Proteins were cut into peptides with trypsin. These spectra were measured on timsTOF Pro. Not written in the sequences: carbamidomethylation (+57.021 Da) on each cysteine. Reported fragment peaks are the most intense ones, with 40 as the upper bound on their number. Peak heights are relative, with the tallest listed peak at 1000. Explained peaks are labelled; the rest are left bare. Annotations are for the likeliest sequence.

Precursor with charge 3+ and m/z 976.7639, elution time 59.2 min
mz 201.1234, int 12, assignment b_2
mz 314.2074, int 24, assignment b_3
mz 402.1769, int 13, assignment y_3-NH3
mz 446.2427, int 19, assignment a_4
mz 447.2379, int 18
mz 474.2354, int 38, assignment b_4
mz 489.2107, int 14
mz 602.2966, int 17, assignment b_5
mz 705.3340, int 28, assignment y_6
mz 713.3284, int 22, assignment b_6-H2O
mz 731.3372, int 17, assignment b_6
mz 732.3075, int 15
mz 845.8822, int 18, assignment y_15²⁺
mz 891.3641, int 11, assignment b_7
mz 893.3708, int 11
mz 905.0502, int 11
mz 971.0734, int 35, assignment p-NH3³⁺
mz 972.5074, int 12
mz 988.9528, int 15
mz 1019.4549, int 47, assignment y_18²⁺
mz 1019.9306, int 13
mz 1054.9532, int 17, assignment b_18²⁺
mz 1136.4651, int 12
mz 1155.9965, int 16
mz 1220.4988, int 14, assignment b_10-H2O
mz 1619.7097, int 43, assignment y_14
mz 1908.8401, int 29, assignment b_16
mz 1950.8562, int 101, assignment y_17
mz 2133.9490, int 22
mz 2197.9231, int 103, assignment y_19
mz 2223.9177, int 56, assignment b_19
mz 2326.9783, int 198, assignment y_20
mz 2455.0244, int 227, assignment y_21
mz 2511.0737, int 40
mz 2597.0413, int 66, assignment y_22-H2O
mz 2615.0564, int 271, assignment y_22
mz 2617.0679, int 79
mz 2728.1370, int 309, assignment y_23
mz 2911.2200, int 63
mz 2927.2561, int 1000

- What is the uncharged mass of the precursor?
  Result 2927.270 Da; calc: (m/z − 1.00728) × 3.

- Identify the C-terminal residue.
  Arginine [R].

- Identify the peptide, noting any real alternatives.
  1. SILCQECSPYAAHLYDAEDANTPM[+15.9949]R, probability 0.99

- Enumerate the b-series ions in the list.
  b2, b3, b4, b5, b6, b7, b16, b18 and b19.

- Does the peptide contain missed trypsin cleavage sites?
  No, none.